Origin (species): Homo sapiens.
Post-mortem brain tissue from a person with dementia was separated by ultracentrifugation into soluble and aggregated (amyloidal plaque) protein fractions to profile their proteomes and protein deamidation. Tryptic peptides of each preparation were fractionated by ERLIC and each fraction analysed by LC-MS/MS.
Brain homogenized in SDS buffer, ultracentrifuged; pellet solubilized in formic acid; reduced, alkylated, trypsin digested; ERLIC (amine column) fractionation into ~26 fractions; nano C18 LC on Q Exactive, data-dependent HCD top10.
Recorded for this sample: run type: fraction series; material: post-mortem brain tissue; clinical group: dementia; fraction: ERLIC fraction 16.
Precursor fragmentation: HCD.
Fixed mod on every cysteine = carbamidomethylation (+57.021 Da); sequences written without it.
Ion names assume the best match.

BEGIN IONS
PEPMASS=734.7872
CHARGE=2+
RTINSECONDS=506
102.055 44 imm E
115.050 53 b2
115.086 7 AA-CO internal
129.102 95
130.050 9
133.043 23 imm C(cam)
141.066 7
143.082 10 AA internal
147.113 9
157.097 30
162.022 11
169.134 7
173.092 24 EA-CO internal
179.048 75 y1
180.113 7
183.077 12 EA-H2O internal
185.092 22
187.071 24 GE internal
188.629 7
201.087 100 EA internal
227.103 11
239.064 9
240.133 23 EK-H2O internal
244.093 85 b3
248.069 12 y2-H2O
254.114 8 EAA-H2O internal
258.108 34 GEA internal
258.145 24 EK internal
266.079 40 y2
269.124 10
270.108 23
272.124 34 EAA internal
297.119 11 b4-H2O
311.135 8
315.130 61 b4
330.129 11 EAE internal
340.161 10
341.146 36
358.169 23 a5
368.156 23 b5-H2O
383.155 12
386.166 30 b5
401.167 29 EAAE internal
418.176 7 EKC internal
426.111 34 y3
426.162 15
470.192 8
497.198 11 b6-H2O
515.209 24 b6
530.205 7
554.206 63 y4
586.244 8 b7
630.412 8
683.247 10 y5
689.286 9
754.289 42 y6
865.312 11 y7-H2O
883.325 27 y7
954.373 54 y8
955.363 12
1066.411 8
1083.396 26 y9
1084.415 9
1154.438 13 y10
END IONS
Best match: GGEAAEAEAEKCSC
Confidence in the match: 99%
Not ruled out: nothing close
PTMs: only the fixed ones; Molecular formula: C55H89N17O26S2; Share of listed intensity explained: 74%; Cleavages seen: 12 of 13; Protein's organism: Homo sapiens; Precursor neutral mass: 1467.560 Da; Order taken from the database: none